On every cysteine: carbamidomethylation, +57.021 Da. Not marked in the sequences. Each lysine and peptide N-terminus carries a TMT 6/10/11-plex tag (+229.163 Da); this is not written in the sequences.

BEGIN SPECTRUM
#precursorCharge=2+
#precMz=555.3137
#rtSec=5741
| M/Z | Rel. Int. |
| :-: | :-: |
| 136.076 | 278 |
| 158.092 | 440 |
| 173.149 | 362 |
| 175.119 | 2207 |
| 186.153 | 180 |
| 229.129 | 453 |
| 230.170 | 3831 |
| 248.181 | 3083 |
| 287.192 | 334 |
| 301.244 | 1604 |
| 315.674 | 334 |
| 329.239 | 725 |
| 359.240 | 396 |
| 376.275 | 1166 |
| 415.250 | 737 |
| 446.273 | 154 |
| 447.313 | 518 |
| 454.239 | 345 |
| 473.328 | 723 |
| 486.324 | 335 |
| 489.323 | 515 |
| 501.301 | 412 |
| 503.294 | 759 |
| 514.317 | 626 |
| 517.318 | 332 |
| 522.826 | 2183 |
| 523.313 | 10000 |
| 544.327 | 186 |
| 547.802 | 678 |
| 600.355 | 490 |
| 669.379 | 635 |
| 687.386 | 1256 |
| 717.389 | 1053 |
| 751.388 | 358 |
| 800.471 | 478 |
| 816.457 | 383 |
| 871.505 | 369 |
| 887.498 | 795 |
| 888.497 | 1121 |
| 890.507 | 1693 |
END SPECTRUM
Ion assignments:
158.092	y1-NH3
175.119	y1
229.129	y2-NH3
230.170	whole tag
301.244	a1
329.239	b1
359.240	y3
446.273	y4
489.323	a3
517.318	b3
523.313	precursor-CH4SO^2
600.355	b4-CH4SO
687.386	b5-CH4SO
717.389	y7-CH4SO
751.388	b5
800.471	b6-CH4SO
871.505	b7-CH4SO
Putative IDs: {"VTSM(+15.99)SLAR": "99%"}
Monoisotopic mass: 1108.6113 Da | Mass error: +1.4 ppm | Explained intensity: 58% | Species: Homo sapiens | Precursor neutral mass: 1108.613 Da

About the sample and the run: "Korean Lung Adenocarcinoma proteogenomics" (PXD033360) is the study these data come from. The biological source of the sample is Homo sapiens. Conditions of this sample: material: lung tissue; clinical group: never-smoker lung adenocarcinoma without EGFR or ALK alteration; extract: tryptic peptides, high-pH reversed-phase fraction, global proteome; fraction: 18. Enzymatic digestion was performed using trypsin. Mass spectrometer: Q Exactive. Fragmentation method: HCD.